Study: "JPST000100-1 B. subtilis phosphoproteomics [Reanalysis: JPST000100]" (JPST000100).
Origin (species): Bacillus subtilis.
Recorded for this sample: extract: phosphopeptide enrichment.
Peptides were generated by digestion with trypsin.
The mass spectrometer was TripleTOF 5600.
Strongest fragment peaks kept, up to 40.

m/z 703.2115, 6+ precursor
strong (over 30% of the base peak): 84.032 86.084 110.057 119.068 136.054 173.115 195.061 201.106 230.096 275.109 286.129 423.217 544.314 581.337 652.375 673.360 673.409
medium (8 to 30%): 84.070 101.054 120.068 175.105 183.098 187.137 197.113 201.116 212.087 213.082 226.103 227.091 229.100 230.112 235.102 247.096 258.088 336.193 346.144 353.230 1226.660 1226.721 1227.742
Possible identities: {"TQVTVEYDENNKPVRIDAIVISTQHHPEITLEQIQR": 0.60}
Peak labels:
544.314  y4
673.360  y5
1226.660  y10
230.112  b2